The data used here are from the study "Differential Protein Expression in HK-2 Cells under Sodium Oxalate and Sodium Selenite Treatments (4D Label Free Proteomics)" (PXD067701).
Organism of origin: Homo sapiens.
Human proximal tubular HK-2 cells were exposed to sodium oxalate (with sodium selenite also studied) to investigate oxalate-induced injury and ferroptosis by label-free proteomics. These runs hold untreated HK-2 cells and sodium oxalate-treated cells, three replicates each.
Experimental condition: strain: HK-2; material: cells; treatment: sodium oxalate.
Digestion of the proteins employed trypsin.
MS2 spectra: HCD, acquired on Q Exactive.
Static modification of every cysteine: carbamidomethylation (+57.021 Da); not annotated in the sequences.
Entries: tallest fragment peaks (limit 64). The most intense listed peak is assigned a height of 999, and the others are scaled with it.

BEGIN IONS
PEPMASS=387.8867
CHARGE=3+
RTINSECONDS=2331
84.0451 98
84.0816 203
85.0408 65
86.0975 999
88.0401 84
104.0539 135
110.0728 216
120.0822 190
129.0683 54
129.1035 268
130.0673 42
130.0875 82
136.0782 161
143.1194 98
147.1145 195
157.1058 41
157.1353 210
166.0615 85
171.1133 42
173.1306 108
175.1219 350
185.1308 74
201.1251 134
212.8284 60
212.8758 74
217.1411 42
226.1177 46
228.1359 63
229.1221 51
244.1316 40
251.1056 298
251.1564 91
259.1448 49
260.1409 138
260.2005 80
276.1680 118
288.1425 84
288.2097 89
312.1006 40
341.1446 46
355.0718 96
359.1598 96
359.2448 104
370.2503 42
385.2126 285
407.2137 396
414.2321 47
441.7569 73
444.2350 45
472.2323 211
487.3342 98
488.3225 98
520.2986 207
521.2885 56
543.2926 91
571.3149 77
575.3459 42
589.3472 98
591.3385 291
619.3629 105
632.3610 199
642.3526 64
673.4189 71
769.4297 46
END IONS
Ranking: {"DKDIVALMTR": "confident, 99%"}
Modifications: none | Calculated mass: 1160.6223 Da | Mass error: +13.7 ppm | Matched intensity: 41% | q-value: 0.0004 | Protein: DNA topoisomerase 2-beta (TOP2B, Q02880) | Protein positions: 253-262 | Protein's organism: Homo sapiens | Neutral mass: 1160.638 Da | Specificity: one end was not made by the enzyme | Residues whose order the peaks leave open: D1-K2
Peak annotations:
84.0816,imm. K-NH3
86.0975,imm. L/I
88.0401,a1
104.0539,imm. M
175.1219,y1
226.1177,b2-H2O
244.1316,b2
259.1448,y2-NH3
276.1680,y2
341.1446,b3-H2O
359.1598,b3
407.2137,y3
472.2323,b4
520.2986,y4
571.3149,b5
591.3385,y5
642.3526,b6